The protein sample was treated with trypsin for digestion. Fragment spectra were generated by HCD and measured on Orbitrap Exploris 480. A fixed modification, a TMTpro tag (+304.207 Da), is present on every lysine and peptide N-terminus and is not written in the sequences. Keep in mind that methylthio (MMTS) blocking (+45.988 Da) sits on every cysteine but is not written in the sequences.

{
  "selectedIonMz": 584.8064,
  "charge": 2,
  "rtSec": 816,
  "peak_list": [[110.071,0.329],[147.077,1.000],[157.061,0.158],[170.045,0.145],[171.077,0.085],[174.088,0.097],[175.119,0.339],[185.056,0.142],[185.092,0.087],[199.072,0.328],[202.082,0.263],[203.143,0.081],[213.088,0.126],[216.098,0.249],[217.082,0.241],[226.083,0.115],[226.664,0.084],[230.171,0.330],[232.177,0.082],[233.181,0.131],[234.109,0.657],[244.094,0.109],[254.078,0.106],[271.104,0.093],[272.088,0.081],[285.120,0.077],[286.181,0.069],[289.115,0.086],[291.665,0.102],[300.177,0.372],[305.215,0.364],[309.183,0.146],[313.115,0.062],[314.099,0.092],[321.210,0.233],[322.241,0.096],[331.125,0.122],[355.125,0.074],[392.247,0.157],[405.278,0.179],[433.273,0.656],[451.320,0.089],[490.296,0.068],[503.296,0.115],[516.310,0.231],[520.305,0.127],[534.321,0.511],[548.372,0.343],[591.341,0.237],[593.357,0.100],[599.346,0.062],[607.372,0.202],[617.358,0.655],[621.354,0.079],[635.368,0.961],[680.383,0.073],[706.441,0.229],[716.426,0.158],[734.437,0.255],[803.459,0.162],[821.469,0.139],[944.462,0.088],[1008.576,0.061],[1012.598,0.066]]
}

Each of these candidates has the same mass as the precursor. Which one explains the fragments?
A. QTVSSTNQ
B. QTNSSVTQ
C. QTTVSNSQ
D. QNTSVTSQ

QTTVSNSQ, listed as C.

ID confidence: 99%
Identified fragments:
- y1+, 147.077
- y2+, 234.109
- b1+, 433.273
- b2+, 534.321
- b3+, 635.368
- b4+, 734.437
- b5+, 821.469
- y2-H2O+, 216.098
- y2-NH3+, 217.082
- y3-NH3+, 331.125
- b2-H2O+, 516.310
- b3-H2O+, 617.358
- b4-H2O+, 716.426
- b5-H2O+, 803.459
- a1+, 405.278
- a3+, 607.372
- a4+, 706.441
- int(SN-CO), 174.088
- int(SN), 202.082
- int(SNS-H2O), 271.104
- int(SNS), 289.115
- whole tag, 305.215